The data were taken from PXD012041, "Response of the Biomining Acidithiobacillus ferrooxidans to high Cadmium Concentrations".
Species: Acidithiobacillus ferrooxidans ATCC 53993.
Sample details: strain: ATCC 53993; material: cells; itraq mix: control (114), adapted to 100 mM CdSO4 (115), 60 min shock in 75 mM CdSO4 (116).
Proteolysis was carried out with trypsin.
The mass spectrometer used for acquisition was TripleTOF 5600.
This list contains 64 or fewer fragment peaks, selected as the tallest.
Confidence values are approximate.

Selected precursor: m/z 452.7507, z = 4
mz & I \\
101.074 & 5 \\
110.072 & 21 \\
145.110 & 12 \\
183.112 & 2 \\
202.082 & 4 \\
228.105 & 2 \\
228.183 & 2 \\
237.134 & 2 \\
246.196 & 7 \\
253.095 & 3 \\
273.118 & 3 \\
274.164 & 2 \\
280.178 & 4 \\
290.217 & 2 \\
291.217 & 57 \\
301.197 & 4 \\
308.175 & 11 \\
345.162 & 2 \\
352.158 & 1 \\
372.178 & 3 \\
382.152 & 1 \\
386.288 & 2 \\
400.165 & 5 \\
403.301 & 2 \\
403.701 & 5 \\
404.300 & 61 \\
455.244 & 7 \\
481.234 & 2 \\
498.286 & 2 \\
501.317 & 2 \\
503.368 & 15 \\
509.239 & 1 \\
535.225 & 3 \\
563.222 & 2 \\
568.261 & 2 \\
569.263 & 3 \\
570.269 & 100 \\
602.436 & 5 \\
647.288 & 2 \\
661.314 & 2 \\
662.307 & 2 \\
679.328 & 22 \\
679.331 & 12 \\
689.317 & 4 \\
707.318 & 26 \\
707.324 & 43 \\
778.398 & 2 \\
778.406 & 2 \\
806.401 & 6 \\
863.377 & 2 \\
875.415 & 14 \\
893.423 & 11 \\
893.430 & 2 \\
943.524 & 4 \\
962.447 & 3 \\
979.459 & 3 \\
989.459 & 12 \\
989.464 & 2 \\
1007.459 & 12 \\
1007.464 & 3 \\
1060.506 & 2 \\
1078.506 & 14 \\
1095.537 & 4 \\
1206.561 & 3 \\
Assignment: [+144.1021]-YFDHVSNAQVVLK[+144.1021]
Posterior probability: 0.99
PTMs: an iTRAQ 4-plex tag on the N-terminus and an iTRAQ 4-plex tag on K13; Elemental formula: C78[13C]6H130N20[15N]2O22; Calculated mass: 1806.9872 Da; Error: -7.5 ppm; Share of listed intensity explained: 75%; Bond coverage: 12 of 12; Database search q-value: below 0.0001; From protein: Ribosome hibernation promoting factor (raiA, A0A2W1K2K3); Protein positions: 30-42; Measured neutral mass: 1806.974 Da
Explained peaks:
b3: 570.269
y2: 404.300
y1: 291.217
b4: 707.324
imm. H: 110.072
y3: 503.368
b8: 1078.506
b6-H2O: 875.415
a4: 679.331
b7-H2O: 989.459
whole tag: 145.110
b1: 308.175
b2: 455.244
b5: 806.401
b5 2+: 403.701
y4: 602.436
int FDH: 400.165
a1: 280.178
b4-H2O: 689.317
int SN: 202.082
b7: 1007.464
int SNA: 273.118
int DH: 253.095
b9: 1206.561
b8-H2O: 1060.506
a5: 778.398
b6: 893.430
y2-H2O: 386.288
int HV: 237.134
b4-H2O 2+: 345.162